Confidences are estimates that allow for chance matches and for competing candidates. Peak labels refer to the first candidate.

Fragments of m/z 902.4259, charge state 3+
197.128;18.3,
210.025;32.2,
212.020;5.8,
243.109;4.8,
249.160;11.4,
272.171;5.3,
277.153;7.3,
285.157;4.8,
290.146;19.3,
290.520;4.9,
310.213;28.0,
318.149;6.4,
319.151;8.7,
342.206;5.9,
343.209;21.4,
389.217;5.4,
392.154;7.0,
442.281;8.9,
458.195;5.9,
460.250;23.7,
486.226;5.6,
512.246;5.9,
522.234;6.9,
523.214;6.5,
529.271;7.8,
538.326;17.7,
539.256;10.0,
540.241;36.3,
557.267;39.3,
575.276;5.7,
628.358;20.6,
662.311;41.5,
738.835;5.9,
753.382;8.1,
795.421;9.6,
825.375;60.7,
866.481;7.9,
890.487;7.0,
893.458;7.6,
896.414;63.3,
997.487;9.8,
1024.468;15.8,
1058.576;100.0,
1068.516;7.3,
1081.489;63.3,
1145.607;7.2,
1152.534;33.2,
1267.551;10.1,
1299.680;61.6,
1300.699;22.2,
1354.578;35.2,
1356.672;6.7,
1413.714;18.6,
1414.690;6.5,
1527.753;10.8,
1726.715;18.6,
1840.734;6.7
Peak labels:
290.146 → y2
389.217 → y3
460.250 → y4
575.276 → y5
662.311 → y6
825.375 → y7
896.414 → y8
1024.468 → y9
1081.489 → y10
1152.534 → y11
1267.551 → y12
1354.578 → y13
1726.715 → y16
458.195 → b5
557.267 → b6
753.382 → b8
866.481 → b9
539.256 → b6-H2O
540.241 → b6-NH3
529.271 → a6
197.128 → internal VP
243.109 → internal NQ
285.157 → internal QGV
310.213 → internal PVI
538.326 → internal PVILD
Possible peptides:
#1 ASNQGVPVILDEQSDAGQAYSDAVDR (confidence 99%)
Chemical formula: C112H177N33O45; Theoretical neutral mass: 2704.2576 Da; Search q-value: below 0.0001; Organism: Pseudomonas aeruginosa; Neutral mass: 2704.256 Da

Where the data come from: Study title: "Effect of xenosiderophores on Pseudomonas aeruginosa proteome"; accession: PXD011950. Origin (species): Pseudomonas aeruginosa PAO1. Experimental condition: strain: PAO1; material: cell lysate; medium: iron-starvation medium. The peptides result from digestion with trypsin. The spectra were recorded on Q Exactive.